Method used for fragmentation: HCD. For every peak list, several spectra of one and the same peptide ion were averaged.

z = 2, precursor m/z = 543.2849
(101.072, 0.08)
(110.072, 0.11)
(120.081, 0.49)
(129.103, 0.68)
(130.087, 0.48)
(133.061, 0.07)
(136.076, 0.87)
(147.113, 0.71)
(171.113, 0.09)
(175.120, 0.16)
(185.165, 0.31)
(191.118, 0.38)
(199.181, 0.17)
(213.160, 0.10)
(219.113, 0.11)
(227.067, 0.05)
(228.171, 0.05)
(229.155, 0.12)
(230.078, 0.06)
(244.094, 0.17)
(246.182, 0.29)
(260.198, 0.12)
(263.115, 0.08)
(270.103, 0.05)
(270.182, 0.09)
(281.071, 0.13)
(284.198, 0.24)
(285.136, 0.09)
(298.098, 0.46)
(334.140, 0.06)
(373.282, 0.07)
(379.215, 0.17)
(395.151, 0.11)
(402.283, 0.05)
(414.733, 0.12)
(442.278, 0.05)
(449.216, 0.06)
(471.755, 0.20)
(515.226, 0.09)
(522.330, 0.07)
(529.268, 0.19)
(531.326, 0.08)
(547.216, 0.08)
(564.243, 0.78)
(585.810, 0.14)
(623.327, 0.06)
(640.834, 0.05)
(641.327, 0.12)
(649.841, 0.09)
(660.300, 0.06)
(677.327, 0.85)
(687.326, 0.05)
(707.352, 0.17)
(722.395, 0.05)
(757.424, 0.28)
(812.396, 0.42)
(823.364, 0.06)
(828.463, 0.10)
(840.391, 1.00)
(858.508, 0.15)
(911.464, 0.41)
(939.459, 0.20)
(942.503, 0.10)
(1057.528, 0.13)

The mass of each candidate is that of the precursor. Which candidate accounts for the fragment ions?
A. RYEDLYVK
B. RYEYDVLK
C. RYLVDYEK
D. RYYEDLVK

RYEDLYVK, candidate A. Matched b and y fragment ions: 8 for A, 4 for B, 2 for C and 4 for D.

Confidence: 99%
Peak identities: 129.10 is y1-H2O, 130.09 is y1-NH3, 136.08 is imm Y, 147.11 is y1, 228.17 is y2-H2O, 229.16 is y2-NH3, 246.18 is y2, 449.22 is b3, 522.33 is y4, 547.22 is b4-NH3, 564.24 is b4, 660.30 is b5-NH3, 677.33 is b5, 812.40 is a6, 823.36 is b6-NH3, 840.39 is b6, 911.46 is a7, 939.46 is b7